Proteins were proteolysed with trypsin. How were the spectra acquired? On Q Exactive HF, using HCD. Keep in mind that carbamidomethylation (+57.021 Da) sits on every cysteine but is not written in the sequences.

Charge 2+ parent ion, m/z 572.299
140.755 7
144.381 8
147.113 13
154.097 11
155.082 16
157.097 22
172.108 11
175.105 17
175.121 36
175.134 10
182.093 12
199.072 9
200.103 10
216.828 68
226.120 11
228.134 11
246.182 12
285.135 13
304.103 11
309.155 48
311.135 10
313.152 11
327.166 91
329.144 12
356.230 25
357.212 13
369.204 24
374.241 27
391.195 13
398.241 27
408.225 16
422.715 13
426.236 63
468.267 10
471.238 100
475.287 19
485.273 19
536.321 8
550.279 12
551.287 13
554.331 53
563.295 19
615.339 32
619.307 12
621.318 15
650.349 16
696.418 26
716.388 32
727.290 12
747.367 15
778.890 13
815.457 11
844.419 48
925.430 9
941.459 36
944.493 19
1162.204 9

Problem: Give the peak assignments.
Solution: y(1)+ 175.12, y(3)+ 369.20, y(4)+ 468.27, y(5)+ 615.34, y(6)+ 716.39, y(7)+ 815.46, y(7)++ 408.23, y(8)+ 944.49, b(2)+ 200.10, b(3)+ 329.14, b(2)-H2O+ 182.09, b(3)-H2O+ 311.14, a(2)+ 172.11, precursor-H2O++ 563.30

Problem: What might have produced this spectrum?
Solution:
1) QAEVTFVGHR - 0.99

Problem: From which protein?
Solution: Nidogen-1 (NID1, A6QNS6), residues 516 to 525.

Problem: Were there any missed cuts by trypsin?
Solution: There are none.